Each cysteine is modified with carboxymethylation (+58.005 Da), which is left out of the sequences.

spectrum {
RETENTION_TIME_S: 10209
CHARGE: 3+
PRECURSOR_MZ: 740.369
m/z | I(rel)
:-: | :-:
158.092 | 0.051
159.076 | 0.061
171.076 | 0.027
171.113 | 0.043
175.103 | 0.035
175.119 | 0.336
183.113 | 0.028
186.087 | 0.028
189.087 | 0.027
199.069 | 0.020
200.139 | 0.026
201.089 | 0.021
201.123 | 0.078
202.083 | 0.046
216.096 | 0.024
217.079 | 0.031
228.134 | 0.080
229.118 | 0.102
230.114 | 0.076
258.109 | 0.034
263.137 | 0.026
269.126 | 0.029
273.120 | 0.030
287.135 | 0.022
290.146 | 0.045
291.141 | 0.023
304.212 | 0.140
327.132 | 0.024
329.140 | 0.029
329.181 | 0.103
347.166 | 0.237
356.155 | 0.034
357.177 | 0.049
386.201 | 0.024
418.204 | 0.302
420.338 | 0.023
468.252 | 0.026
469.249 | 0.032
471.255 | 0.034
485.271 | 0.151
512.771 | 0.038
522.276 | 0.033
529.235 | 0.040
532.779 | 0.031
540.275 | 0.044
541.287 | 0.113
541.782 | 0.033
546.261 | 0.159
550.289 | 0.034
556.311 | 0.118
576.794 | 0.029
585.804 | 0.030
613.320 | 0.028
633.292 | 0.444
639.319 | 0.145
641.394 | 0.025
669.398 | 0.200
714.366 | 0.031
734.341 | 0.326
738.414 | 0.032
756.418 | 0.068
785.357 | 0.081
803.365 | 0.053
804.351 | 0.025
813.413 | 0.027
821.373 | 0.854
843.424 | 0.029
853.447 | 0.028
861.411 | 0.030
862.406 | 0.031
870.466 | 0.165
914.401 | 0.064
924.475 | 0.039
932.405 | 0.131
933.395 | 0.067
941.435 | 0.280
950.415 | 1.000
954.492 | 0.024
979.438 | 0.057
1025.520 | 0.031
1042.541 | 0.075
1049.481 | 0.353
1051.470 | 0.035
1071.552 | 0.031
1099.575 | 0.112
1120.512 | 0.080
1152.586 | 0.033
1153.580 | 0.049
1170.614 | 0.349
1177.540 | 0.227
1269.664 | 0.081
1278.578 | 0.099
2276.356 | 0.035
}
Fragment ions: 950.415 = y9, 821.373 = y8, 633.292 = y6, 1049.481 = y10, 1170.614 = b13, 175.119 = y1, 734.341 = y7, 418.204 = y4, 347.166 = y3, 1177.540 = y12, 669.398 = b7, 870.466 = b9, 546.261 = y5, 485.271 = b5, 932.405 = y9-18, 556.311 = b6, 541.287 = b12-18^2, 1099.575 = b12, 329.181 = b3, 229.118 = int VE, 1278.578 = y13, 1269.664 = b14, 1120.512 = y11, 228.134 = int GVA, 201.123 = int LS, 230.114 = int ATG, 1042.541 = b11, 756.418 = b8, 933.395 = y9-17, 159.076 = int TG, 803.365 = y8-18, 158.092 = y1-17, 357.177 = int AEGV, 1153.580 = b13-17, 202.083 = int SN, 290.146 = y2, 171.113 = int VA, 529.235 = y5-17, 924.475 = b10-17, 512.771 = b11-18^2, 550.289 = b12^2, 258.109 = int AEG, 471.255 = b10^2, 541.782 = b12-17^2, 1152.586 = b13-18, 738.414 = b8-18, 217.079 = int ES, 1025.520 = b11-17, 585.804 = b13^2, 273.120 = y2-17, 269.126 = int NAT-18, 186.087 = int NA, 183.113 = b2-17, 853.447 = b9-17, 189.087 = int ST, 171.076 = int ST-18, 200.139 = b2, 804.351 = y8-17, 641.394 = a7, 216.096 = int SQ, 386.201 = b4, 287.135 = int NAT, 201.089 = y4-17^2, 199.069 = int ES-18
ID: KAEGVALSNATGAVESTSQAGDR (prob. 99%)
Cleavages seen: 21 of 22; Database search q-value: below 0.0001; Species: Callithrix jacchus; Stretches of unproven order: K1-A2

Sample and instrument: The study's record names Callithrix jacchus and Mus musculus. Proteolysis was carried out with trypsin. Note that the data were acquired on Q Exactive HF-X with HCD fragmentation.